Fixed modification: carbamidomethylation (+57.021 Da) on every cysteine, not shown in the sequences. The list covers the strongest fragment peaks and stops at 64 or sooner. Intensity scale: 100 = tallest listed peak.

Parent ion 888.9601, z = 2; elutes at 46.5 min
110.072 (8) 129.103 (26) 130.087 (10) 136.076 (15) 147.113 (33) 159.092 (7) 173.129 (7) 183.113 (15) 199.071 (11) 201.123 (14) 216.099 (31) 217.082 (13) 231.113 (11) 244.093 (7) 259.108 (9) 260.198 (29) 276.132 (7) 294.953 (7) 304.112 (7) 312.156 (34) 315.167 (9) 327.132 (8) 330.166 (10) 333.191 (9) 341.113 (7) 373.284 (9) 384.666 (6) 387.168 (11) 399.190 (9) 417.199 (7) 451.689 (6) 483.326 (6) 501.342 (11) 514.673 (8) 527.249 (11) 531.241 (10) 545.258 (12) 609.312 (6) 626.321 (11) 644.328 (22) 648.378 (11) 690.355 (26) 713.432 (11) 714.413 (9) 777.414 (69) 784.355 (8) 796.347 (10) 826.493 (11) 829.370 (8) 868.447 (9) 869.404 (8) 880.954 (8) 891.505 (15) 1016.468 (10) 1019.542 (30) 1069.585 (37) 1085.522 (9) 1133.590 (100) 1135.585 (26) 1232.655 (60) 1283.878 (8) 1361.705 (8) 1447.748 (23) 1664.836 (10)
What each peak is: {"1133.590": "y9", "777.414": "y6", "1232.655": "y10", "1069.585": "y9-CH4SO", "312.156": "b3-H2O", "147.113": "y1", "216.099": "int. SQ", "1019.542": "y8", "260.198": "y2", "129.103": "y1-H2O", "1447.748": "y12", "644.328": "b6", "183.113": "b2-H2O", "201.123": "b2", "217.082": "int. SE", "545.258": "b5", "501.342": "y4", "626.321": "b6-H2O", "199.071": "int. SE-H2O", "648.378": "y5", "527.249": "b5-H2O", "330.166": "b3", "130.087": "y1-NH3", "399.190": "b4-H2O", "373.284": "y3", "315.167": "int. SQV", "869.404": "b8-H2O", "173.129": "a2", "417.199": "b4", "244.093": "int. NE", "304.112": "int. SES", "483.326": "y4-H2O"}
Top candidate: LSESQVNEIEM[Oxidation]QLLK [very strong]
PTMs: oxidation on M11
Theoretical neutral mass: 1775.8975 Da
Bond coverage: 12 of 14
Taxon: Homo sapiens

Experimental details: The sample originates from Homo sapiens. Fragmentation type: HCD.